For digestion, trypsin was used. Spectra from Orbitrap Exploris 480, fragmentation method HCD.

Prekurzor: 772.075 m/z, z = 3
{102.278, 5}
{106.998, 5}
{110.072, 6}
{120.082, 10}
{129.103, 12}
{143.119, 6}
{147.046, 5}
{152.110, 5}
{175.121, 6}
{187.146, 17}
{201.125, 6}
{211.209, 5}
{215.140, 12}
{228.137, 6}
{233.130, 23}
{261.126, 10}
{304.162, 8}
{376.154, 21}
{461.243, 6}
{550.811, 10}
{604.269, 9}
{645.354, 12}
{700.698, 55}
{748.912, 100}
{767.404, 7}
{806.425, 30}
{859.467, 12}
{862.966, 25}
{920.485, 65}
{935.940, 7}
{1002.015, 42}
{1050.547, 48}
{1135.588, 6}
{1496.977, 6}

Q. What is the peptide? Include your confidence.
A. LTPYDIDPALDRLADVLEER
Assignment confidence: 99%

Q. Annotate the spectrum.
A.
  175.121 y1
  304.162 y2
  645.354 y5
  550.811 y9++
  748.912 y13++
  806.425 y14++
  862.966 y15++
  920.485 y16++
  1002.015 y17++
  1050.547 y18++
  700.698 y18+++
  215.140 b2
  187.146 a2
  233.130 int PY-CO
  261.126 int PY
  376.154 int PYD
  604.269 int PYDID